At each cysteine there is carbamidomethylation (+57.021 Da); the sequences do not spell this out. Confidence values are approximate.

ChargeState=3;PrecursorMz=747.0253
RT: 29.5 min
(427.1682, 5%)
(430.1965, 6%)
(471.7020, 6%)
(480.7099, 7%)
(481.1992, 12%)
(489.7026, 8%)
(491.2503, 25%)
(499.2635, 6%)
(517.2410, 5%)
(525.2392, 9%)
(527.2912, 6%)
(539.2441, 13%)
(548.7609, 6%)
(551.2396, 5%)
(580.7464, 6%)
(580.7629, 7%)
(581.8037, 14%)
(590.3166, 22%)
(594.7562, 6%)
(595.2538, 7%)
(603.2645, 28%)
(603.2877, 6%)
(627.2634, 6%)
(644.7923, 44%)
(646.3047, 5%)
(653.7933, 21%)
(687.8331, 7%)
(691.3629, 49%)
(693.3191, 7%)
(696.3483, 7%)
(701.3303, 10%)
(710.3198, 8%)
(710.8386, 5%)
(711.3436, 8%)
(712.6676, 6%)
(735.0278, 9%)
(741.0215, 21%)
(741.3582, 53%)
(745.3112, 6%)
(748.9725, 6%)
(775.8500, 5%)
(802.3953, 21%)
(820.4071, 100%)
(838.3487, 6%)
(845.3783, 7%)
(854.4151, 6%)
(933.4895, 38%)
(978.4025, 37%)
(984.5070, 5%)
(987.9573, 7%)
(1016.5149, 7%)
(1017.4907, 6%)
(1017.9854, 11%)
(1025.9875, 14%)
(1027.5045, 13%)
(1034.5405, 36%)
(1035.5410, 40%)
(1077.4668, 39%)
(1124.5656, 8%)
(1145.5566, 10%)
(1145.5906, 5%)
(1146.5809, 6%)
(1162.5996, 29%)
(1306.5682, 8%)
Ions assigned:
430.1965  int. DTNV
481.1992  b9-NH3^2
489.7026  b9^2
491.2503  y4
539.2441  b10^2
581.8037  y10^2
590.3166  y5
594.7562  b11-NH3^2
595.2538  b11-NH3^2+i
603.2645  b11^2
644.7923  b12-H2O^2
653.7933  b12^2
691.3629  y6
701.3303  b13-H2O^2
741.0215  prec-H2O^3
741.3582  prec-NH3^3
745.3112  b7-H2O
802.3953  y7-H2O
820.4071  y7
933.4895  y8
978.4025  b9
987.9573  b18-NH3^2
1016.5149  y9-H2O
1025.9875  y18^2
1034.5405  y9
1035.5410  y9+i
1077.4668  b10
1145.5566  y10-NH3
1162.5996  y10
1306.5682  b12
Putative IDs: {"STSDEKDTNVQTIETVNETK": 0.90}
Precursor mass error: +1.8 ppm; Explained intensity: 76%; Bonds covered: 9 of 19; From protein: Calcium-transporting ATPase (B3G3X4); Location: 322-341; Neutral mass: 2238.054 Da; Residues whose order the peaks leave open: S1-T2, S3-N9, N17-K20

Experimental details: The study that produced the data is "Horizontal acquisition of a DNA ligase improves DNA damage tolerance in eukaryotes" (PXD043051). Sampled organism(s): Adineta vaga. enzyme=trypsin. The mass spectrometer used for acquisition was timsTOF Pro.